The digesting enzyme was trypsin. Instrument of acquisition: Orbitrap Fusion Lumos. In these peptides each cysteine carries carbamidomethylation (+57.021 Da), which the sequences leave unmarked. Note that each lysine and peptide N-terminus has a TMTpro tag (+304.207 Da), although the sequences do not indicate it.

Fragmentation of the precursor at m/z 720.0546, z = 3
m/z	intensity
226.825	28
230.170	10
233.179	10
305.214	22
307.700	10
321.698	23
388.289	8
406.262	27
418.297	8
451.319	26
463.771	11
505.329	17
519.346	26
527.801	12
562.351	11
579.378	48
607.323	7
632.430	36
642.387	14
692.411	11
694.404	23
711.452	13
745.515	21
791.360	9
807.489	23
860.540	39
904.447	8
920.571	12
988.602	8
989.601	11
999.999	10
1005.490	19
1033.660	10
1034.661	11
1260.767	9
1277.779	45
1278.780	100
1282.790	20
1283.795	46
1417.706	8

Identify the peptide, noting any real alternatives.
LSHVGQQVTLCGWVNR
How sure: near certain
Other possibilities: none

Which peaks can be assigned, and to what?
y6: 791.360
y7: 904.447
y8: 1005.490
y12: 1417.706
b1: 418.297
b2: 505.329
b3: 642.387
b3++: 321.698
b6++: 463.771
b7++: 527.801
cleaved tag: 305.214

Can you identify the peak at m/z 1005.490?
The identity of the m/z 1005.490 peak is y8: the last 8 residues (TLCGWVNR), charge 1+.